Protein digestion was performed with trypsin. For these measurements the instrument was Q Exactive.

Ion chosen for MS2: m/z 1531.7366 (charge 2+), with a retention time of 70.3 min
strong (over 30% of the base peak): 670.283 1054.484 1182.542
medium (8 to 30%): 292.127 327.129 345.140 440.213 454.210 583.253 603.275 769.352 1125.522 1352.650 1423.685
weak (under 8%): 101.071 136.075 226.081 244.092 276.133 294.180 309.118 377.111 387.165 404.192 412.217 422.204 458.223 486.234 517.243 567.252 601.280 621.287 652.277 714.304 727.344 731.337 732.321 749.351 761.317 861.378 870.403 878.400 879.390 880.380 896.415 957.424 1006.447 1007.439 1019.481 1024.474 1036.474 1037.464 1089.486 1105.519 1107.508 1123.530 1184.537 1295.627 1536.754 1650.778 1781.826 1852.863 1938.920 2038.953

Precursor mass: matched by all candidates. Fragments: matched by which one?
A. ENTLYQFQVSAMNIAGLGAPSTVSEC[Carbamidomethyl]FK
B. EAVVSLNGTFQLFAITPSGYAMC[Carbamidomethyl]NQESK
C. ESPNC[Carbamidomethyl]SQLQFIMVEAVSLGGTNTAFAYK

Select A (ENTLYQFQVSAMNIAGLGAPSTVSEC[Carbamidomethyl]FK).

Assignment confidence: 0.99
Annotation:
  294.180 y2
  454.210 y3
  583.253 y4
  670.283 y5
  769.352 y6
  870.403 y7
  957.424 y8
  1054.484 y9
  1125.522 y10
  1182.542 y11
  1295.627 y12
  1352.650 y13
  1423.685 y14
  244.092 b2
  345.140 b3
  458.223 b4
  621.287 b5
  749.351 b6
  896.415 b7
  1024.474 b8
  1123.530 b9
  652.277 y5-H2O
  1036.474 y9-H2O
  1037.464 y9-NH3
  1107.508 y10-H2O
  226.081 b2-H2O
  327.129 b3-H2O
  440.213 b4-H2O
  603.275 b5-H2O
  731.337 b6-H2O
  732.321 b6-NH3
  878.400 b7-H2O
  879.390 b7-NH3
  1007.439 b8-NH3
  1105.519 b9-H2O
  276.133 int(QF)
  292.127 int(YQ)
  377.111 int(SEC[Carbamidomethyl])
  404.192 int(QFQ)
  567.252 int(YQFQ)
  601.280 int(PSTVSE)
  101.071 immonium Q
  136.075 immonium Y